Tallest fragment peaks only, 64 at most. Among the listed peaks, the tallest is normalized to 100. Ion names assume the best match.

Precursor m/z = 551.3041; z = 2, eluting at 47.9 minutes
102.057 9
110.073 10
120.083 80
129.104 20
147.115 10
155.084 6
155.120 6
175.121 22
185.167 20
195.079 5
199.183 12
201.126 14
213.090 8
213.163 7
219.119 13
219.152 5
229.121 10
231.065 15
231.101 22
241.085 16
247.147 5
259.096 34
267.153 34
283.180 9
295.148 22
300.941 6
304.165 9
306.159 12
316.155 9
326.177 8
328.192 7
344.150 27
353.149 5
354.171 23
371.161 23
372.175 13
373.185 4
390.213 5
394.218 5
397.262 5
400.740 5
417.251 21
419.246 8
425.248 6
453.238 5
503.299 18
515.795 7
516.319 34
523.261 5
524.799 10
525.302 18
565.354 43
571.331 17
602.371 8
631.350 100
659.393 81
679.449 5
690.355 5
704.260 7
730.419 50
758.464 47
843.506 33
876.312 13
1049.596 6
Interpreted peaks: 175.12 [y1], 231.07 [b2], 316.16 [a3], 328.19 [DIV internal], 344.15 [b3], 373.19 [y3-NH3], 390.21 [y3], 503.30 [y4], 602.37 [y5], 659.39 [y6], 758.46 [y7]
Candidate: DDIVGVLNTR
Est. probability: 98%
Modifications: none
Precursor mass error: +10.0 ppm
Share of listed intensity explained: 22%
Backbone bonds with an ion: 7 of 9
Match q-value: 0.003
Observed mass: 1100.594 Da
Looks chimeric with: EELVDVIER/2 at m/z 551.29, with 259.10 [b2], 304.17 [y2], 417.25 [y3], 516.32 [y4], 631.35 [y5], 730.42 [y6], 843.51 [y7]

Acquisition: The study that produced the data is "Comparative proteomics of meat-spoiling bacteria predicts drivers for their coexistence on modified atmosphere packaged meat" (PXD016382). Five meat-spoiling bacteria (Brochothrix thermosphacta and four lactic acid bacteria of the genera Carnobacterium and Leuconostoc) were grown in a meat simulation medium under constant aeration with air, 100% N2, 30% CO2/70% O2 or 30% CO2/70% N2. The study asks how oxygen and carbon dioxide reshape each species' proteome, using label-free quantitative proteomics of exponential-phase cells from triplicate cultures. Recorded for this sample: material: bacterial cells; medium: meat simulation medium; time: exponential growth phase. Digestion was done with trypsin. How were the spectra acquired? On Q Exactive HF-X, using HCD.